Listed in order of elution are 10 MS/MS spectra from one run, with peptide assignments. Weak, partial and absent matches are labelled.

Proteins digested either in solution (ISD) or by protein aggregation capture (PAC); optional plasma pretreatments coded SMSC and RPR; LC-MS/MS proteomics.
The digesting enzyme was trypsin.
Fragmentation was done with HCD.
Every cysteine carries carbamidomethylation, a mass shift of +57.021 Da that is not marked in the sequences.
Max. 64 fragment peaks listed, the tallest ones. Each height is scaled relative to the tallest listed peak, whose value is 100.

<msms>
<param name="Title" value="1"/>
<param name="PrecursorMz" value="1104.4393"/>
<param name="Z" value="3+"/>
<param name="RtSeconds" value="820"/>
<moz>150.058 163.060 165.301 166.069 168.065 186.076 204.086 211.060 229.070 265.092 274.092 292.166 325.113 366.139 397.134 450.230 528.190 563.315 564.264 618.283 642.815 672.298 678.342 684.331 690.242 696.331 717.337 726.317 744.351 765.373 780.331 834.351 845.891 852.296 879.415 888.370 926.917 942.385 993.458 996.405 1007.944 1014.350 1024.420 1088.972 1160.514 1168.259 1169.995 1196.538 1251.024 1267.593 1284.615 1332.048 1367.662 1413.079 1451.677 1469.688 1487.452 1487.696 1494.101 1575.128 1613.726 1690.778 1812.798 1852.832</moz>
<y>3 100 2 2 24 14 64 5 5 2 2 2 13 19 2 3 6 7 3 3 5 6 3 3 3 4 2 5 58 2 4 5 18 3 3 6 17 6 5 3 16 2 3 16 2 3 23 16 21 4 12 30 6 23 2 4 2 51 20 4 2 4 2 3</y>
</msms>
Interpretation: YKN[+2026.6870]NSDISSTR
Estimated confidence: 90%
Runners-up: none in contention
Peak labels:
204.09  HexNAc
744.35  Y1++
1487.70  Y1+
168.07  HexNAc-2H2O
366.14  HexHexNAc
845.89  Y2++
926.92  Y3++
1088.97  Y5++
1007.94  Y4++
186.08  HexNAc-H2O
1284.62  Y0+
563.32  y(5)+
528.19  Hex2HexNAc
672.30  Y4+++
726.32  Y5+++
993.46  y(9)+
642.82  Y0++
1690.78  Y2+
450.23  y(4)+
564.26  Y2+++
618.28  Y3+++
879.42  y(8)+
1852.83  Y3+
678.34  y(6)+
292.17  b(2)+
765.37  y(7)+

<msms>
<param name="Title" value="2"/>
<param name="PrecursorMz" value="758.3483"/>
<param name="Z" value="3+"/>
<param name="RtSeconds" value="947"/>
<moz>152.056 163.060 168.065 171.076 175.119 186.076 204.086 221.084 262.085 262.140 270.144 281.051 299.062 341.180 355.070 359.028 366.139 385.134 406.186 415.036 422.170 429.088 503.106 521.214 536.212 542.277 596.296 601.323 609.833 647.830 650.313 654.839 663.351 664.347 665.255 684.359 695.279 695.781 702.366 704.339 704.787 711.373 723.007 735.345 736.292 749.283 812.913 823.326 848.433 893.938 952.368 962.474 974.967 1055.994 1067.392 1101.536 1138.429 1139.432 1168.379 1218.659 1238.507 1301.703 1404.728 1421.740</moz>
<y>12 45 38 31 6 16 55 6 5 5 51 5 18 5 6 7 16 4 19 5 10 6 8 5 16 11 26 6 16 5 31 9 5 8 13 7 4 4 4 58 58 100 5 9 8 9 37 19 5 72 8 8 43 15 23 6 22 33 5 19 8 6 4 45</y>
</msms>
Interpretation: KKN[+1054.3700]ITLDCAR
Estimated confidence: 90%
Runners-up: none in contention
Peak labels:
711.37  Y1++
893.94  Y3++
204.09  HexNAc
1421.74  Y1+
974.97  Y4++
168.07  HexNAc-2H2O
812.91  Y2++
650.31  Y4+++
596.30  Y3+++
1218.66  Y0+
406.19  y(3)+
609.83  Y0++
366.14  HexHexNAc
186.08  HexNAc-H2O
1055.99  Y5++
542.28  Y2+++
735.35  y(6)+
962.47  y(8)+
175.12  y(1)+
848.43  y(7)+
521.21  y(4)+

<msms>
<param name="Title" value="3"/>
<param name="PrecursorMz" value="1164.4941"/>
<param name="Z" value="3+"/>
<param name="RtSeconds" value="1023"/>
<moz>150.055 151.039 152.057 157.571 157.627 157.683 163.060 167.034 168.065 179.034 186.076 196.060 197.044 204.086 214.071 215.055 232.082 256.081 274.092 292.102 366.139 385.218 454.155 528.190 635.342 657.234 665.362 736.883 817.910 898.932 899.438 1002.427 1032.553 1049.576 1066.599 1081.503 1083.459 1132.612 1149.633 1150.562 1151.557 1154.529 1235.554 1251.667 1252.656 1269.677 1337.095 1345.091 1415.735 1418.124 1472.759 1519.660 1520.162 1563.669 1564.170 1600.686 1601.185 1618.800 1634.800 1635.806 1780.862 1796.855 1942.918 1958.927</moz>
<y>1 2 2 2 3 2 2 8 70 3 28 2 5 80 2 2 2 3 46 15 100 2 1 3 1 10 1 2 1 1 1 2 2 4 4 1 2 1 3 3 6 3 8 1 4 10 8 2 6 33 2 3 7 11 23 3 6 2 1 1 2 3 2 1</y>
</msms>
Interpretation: none found

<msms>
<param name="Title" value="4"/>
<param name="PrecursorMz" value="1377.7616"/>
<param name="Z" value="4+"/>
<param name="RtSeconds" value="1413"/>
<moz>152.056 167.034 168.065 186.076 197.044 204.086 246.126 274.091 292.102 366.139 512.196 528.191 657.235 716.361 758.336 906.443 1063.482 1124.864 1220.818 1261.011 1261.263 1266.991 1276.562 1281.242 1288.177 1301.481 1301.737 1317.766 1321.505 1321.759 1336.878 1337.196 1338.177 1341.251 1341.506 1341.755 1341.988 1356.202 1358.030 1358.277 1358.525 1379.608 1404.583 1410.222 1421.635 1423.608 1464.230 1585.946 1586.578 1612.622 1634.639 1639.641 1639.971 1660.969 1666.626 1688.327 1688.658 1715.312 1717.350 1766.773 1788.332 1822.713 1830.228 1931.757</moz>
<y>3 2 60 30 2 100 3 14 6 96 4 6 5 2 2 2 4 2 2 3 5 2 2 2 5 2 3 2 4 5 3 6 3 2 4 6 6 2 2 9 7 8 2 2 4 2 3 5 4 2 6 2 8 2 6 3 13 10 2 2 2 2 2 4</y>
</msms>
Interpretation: unassigned

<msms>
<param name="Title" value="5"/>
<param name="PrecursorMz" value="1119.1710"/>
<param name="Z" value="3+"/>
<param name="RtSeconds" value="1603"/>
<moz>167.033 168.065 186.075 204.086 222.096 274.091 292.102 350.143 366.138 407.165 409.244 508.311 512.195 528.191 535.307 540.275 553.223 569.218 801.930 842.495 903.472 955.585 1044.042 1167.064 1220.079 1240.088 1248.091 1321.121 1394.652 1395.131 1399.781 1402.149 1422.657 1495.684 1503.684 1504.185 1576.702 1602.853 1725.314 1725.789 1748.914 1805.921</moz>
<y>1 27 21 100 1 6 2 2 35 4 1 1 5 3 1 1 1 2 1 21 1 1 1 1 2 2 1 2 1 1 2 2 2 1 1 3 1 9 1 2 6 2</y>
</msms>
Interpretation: ASNATLPPITVTSK carrying about 1956 Da of N-glycan of unsettled composition
Estimated confidence: 90%
Runners-up: none in contention
Peak labels:
204.09  HexNAc
366.14  HexHexNAc
168.07  HexNAc-2H2O
186.08  HexNAc-H2O
842.50  y(8)+
1602.85  Y1+
1748.91  Y1+Fuc+
512.20  HexHexNAcFuc
528.19  Hex2HexNAc
1399.78  Y0+
1805.92  Y2+
508.31  int(PPITV)
535.31  y(5)+
955.59  y(9)+
903.47  Y2++
801.93  Y1++
409.24  int(TLPP)
540.28  b(6)-H2O+

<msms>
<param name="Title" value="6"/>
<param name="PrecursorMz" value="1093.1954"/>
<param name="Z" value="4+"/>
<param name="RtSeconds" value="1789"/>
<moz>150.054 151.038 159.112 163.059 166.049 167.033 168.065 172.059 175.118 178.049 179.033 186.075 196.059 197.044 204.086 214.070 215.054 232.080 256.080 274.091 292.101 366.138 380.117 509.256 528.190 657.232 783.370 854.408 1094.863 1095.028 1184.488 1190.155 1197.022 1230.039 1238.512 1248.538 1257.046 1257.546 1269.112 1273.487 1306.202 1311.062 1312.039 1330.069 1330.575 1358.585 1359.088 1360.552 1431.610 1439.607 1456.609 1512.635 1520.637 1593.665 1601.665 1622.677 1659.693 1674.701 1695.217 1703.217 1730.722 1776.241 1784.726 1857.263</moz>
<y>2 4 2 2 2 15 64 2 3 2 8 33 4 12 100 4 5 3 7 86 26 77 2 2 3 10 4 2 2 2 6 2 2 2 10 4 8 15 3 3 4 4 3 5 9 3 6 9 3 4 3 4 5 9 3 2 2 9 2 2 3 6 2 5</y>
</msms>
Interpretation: ENSGYYYCHVSLWAPGHN[+2059.7349]R
Estimated confidence: 90%
Runners-up: none in contention
Peak labels:
204.09  HexNAc
274.09  NeuAc-H2O
366.14  HexHexNAc
168.07  HexNAc-2H2O
186.08  HexNAc-H2O
292.10  NeuAc
1257.55  Y1++ M+1
657.23  HexHexNAcNeuAc
1330.58  Y1+Fuc++ M+1
1257.05  Y1++
1359.09  Y2++ M+1
1520.64  Y4++
1330.07  Y1+Fuc++
1439.61  Y3++
528.19  Hex2HexNAc
1431.61  Y2+Fuc++
1358.59  Y2++
1601.67  Y5++
1730.72  b(14)+
175.12  y(1)+
1273.49  b(10)+
1659.69  b(13)+

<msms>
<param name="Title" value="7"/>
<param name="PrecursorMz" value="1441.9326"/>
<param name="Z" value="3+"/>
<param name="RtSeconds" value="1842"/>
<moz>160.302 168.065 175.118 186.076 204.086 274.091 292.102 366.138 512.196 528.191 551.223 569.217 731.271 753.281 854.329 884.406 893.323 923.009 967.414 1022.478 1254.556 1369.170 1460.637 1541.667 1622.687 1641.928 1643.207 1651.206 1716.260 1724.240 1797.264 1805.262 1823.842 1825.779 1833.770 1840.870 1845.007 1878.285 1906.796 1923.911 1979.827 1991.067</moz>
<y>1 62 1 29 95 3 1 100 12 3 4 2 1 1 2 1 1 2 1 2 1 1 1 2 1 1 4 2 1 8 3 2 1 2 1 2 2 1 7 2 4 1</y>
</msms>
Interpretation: YLPVNSSLLTSDCSER, glycosylated (about 2483 Da of glycan, composition uncertain)
Estimated confidence: 90%
Runners-up: none in contention
Peak labels:
366.14  HexHexNAc
204.09  HexNAc
168.07  HexNAc-2H2O
186.08  HexNAc-H2O
512.20  HexHexNAcFuc
551.22  y(4)+
528.19  Hex2HexNAc
854.33  y(7)+
1840.87  Y0+
1022.48  Y1++
967.41  y(8)+
175.12  y(1)+
1254.56  y(11)+
753.28  y(6)+

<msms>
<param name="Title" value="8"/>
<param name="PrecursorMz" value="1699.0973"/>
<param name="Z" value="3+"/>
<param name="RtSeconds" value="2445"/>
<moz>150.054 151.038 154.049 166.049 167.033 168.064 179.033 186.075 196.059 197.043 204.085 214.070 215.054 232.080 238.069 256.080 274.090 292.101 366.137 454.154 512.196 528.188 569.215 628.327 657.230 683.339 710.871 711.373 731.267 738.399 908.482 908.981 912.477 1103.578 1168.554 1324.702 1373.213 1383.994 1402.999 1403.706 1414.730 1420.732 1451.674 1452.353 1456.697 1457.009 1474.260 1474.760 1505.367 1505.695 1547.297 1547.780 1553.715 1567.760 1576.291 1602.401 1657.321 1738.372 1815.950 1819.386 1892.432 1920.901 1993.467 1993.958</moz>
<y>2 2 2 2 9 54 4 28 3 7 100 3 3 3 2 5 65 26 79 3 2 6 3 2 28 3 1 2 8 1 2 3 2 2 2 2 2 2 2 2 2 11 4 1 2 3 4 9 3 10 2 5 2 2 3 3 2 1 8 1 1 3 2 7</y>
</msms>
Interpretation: none found

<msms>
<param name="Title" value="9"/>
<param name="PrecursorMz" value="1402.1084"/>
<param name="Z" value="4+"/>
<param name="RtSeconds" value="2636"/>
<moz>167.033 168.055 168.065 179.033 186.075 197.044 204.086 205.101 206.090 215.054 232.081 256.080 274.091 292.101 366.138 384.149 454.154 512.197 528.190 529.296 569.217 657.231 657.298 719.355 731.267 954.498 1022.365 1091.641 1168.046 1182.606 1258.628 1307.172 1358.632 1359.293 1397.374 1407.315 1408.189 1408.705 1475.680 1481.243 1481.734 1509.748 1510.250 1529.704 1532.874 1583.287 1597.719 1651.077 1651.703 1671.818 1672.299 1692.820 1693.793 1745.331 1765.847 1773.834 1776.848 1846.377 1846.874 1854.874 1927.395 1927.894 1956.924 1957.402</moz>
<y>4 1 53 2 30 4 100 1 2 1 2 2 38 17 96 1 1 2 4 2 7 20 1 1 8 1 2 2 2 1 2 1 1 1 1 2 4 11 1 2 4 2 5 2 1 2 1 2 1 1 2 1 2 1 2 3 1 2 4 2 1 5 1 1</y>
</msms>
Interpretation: unassigned

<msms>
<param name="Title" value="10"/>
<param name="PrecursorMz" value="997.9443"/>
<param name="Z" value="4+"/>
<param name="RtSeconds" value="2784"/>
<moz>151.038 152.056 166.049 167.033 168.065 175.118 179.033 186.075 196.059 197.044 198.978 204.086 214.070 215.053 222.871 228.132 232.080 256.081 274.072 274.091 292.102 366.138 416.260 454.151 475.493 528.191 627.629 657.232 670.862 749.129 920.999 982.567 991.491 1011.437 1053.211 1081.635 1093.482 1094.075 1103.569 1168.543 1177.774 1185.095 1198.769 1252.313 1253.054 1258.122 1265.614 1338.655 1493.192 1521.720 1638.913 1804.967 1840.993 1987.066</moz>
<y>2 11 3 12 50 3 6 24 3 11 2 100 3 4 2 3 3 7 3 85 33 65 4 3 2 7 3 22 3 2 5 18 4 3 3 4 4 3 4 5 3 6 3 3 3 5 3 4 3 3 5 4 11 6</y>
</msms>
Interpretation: N[+2350.8304]LTEVVPQLLDQLR
Estimated confidence: 90%
Runners-up: none in contention
Peak labels:
204.09  HexNAc
274.09  NeuAc-H2O
366.14  HexHexNAc
168.07  HexNAc-2H2O
292.10  NeuAc
186.08  HexNAc-H2O
657.23  HexHexNAcNeuAc
982.57  y(8)+
1840.99  Y1+
528.19  Hex2HexNAc
1987.07  Y1+Fuc+
921.00  Y1++
1103.57  Y3++
1081.64  y(9)+
416.26  y(3)+
175.12  y(1)+
1265.61  Y5++
228.13  b(2)+